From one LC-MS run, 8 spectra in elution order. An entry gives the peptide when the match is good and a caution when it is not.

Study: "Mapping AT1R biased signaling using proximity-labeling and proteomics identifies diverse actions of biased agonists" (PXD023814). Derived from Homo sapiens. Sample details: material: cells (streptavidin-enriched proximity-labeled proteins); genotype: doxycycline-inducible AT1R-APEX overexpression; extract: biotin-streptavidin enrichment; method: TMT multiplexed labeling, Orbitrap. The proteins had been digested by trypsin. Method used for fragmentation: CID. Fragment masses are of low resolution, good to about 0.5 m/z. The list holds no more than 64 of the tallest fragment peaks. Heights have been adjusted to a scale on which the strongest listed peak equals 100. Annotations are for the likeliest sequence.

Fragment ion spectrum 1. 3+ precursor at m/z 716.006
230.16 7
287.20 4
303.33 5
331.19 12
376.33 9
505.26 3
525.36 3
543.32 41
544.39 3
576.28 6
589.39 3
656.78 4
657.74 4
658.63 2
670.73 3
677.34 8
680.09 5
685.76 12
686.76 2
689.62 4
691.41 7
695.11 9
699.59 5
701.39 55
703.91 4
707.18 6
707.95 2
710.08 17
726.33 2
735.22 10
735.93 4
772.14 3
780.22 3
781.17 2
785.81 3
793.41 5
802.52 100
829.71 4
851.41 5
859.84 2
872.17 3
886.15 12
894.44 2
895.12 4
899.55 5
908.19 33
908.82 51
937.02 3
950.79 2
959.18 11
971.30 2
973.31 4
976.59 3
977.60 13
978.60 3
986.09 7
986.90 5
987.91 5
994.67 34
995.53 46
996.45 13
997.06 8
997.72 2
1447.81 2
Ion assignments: 376.33 y1; 505.26 y2; 677.34 y4; 657.74 y8++; 802.52 y11++; 859.84 y12++; 908.82 y13++; 331.19 b1; 543.32 b3; 995.53 b7; 735.22 b10++; 785.81 b11++; 886.15 b13++; 793.41 y11-H2O++; 525.36 b3-H2O; 726.33 b10-H2O++; 710.08 prec-H2O+++; 544.39 b3 isotope; 996.45 b7 isotope
Match: (+229.16)-TPDTSTYC(+57.02)YETAEK(+229.16) + a sodium ion in place of a proton (+21.982 Da) (site open)
Probability correct: 90%

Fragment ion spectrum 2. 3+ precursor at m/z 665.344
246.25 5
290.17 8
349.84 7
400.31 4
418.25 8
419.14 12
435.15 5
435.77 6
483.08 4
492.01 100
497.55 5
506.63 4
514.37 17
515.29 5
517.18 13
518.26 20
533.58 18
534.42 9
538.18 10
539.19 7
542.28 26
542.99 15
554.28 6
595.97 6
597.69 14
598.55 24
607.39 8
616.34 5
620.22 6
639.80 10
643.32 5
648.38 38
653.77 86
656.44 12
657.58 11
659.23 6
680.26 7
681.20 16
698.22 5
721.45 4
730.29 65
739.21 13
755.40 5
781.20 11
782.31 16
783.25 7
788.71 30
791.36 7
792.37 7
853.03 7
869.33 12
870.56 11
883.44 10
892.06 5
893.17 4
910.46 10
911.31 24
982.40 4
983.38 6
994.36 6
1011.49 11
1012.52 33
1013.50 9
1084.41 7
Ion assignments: 290.17 y2; 419.14 y3; 518.26 y4; 681.20 y5; 782.31 y6; 911.31 y7; 1012.52 y8; 506.63 y8++; 620.22 y10++; 400.31 b2; 514.37 b3; 698.22 b5; 755.40 b6; 869.33 b7; 982.40 b8; 492.01 b8++; 542.28 b9++; 739.21 b12++; 788.71 b13++; 853.03 b14++; 910.46 b15++; 994.36 y8-H2O; 639.80 y11-H2O++; 680.26 b5-H2O; 597.69 b10-H2O++; 648.38 b11-H2O++ or y11++; 515.29 b3 isotope; 783.25 y6 isotope; 1013.50 y8 isotope
Match: (+229.16)-VANPSGNLTETYVQ(+0.98)DR
Probability correct: 90%
Backbone bonds with an ion: 13 of 15

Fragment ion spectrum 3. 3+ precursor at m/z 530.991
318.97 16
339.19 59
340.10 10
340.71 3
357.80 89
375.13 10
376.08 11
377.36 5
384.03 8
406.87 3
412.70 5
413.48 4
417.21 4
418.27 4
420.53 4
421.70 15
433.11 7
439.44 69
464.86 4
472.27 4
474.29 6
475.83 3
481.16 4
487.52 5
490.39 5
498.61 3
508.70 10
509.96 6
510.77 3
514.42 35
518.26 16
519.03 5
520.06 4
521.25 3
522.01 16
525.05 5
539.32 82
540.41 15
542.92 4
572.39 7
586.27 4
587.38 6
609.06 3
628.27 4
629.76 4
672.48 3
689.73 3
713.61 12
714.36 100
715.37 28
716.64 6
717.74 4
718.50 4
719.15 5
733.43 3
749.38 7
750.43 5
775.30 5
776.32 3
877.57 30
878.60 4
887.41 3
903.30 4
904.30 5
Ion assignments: 417.21 y3; 518.26 y4; 714.36 y6; 357.80 y6++; 421.70 y7++; 539.32 b3; 318.97 b4++; 877.57 b6; 439.44 b6++; 540.41 b3 isotope; 715.37 y6 isotope; 878.60 b6 isotope
Match: (+229.16)-PLVPLQPVTQNR
Probability correct: 80%

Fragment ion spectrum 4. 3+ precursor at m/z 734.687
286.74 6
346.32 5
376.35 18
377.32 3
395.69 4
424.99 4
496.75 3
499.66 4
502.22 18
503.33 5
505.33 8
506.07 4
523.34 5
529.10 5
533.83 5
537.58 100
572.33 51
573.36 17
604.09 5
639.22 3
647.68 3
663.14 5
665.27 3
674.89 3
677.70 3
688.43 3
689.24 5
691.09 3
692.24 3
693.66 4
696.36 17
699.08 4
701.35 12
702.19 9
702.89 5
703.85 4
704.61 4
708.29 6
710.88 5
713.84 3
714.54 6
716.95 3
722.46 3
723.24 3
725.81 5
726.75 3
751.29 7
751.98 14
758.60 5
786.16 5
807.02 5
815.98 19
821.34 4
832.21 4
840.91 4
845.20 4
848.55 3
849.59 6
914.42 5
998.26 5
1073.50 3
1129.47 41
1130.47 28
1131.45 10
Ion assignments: 376.35 y1; 572.33 y3; 701.35 y4; 848.55 y5; 1073.50 y7; 537.58 y7++; 786.16 b5; 998.26 b7; 1129.47 b8; 815.98 b12++; 377.32 y1 isotope; 573.36 y3 isotope; 1130.47 b8 isotope
Match: (+229.16)-GAC(+57.02)ST(+79.97)PDMPQFEPVK(+229.16)
Probability correct: 55%
Other possibilities: (+229.16)-GAC(+57.02)S(+79.97)TPDMPQFEPVK(+229.16), 40%
The peaks do not settle the modification site.

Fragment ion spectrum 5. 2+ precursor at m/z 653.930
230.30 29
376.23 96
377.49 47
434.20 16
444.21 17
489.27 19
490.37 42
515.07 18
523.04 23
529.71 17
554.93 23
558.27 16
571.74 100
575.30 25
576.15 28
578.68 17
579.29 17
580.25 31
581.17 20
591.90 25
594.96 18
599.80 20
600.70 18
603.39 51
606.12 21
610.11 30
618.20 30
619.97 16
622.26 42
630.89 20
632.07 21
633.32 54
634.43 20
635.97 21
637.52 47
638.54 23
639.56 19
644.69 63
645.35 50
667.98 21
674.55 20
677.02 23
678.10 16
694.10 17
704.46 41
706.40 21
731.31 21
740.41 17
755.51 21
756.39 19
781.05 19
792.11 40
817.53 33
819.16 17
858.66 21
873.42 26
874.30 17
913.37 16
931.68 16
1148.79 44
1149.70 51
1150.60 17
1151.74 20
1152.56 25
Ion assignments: 376.23 y1; 489.27 y2; 633.32 y4; 704.46 y5; 817.53 y6; 490.37 b2; 603.39 b3; 674.55 b4; 731.31 b5; 931.68 b7; 644.69 prec-H2O++; 634.43 y4 isotope
Match: (+229.16)-FLLAGSLK(+229.16)
Probability correct: 98%
Backbone bonds with an ion: 6 of 7

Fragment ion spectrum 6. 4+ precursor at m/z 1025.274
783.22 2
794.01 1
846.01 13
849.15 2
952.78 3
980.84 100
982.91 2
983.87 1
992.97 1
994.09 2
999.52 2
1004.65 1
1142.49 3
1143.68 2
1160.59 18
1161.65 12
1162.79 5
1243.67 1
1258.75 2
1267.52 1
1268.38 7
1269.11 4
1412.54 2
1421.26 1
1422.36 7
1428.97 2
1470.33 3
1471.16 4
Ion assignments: 849.15 y7; 1160.59 b9; 1142.49 b9-H2O; 1143.68 b9-H2O isotope; 1161.65 b9 isotope
Match: (+229.16)-ALDEVTSSQPPPLPPPPPPAQETQEPSPILDSEETR plus a sodium ion in place of a proton (+21.982 Da), site not determined
Probability correct: 40%

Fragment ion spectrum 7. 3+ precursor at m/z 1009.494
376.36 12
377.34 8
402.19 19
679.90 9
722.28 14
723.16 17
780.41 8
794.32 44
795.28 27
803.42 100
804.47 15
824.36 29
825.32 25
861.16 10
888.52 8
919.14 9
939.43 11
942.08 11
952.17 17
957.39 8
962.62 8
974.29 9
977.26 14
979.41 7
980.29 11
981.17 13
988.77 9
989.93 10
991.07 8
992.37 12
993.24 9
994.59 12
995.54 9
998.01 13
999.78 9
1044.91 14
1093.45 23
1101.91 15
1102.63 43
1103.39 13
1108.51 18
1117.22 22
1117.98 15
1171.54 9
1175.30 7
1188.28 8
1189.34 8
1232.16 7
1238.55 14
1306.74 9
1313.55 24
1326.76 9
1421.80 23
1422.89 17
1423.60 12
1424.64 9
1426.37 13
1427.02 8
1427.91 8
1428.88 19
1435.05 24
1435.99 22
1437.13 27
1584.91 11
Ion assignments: 376.36 y1; 824.36 y5; 803.42 y12++; 861.16 y13++; 1117.22 y18++; 1313.55 y21++; 402.19 b2; 794.32 b5; 980.29 b7; 1108.51 b8; 1306.74 b10; 1421.80 b11; 1101.91 b18++; 1188.28 b20++; 1171.54 y8-NH3; 962.62 b7-H2O; 723.16 y4 or y11++; 795.28 b5 isotope; 1422.89 b11 isotope
Match: (+229.16)-GDYNDSVQVVDC(+57.02)GLSLNDTAFEK(+229.16) and a sodium ion in place of a proton (+21.982 Da), position not fixed by the fragments
Probability correct: 40%

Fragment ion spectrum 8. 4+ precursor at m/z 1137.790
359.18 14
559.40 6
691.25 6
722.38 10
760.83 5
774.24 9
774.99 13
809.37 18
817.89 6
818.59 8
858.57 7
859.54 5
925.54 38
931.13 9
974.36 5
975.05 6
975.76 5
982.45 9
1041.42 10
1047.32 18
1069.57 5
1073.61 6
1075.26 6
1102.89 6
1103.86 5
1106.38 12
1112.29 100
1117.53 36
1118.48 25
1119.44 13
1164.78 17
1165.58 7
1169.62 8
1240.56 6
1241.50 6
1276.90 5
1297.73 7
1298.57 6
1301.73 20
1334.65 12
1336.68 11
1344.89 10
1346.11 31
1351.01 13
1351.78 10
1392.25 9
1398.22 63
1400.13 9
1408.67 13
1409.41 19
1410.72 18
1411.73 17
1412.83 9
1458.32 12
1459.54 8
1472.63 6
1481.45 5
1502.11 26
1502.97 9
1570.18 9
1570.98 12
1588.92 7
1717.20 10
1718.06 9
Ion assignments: 359.18 y3; 691.25 y6; 1117.53 y10; 559.40 y10++; 1588.92 y14; 1351.01 y25++; 1570.18 y29++; 722.38 b4; 982.45 b6; 1240.56 b8; 1297.73 b9; 1410.72 b10; 817.89 b12++; 974.36 b15++; 1344.89 y12 or b22++; 1118.48 y10 isotope; 1241.50 b8 isotope; 1298.57 b9 isotope; 1411.73 b10 isotope
Match: (+229.16)-VEYTPYEEGLHSVDVTYDGSPVPSSPFQVPVTEGC(+57.02)DPSR plus a sodium ion in place of a proton (+21.982 Da), site not determined
Probability correct: 40%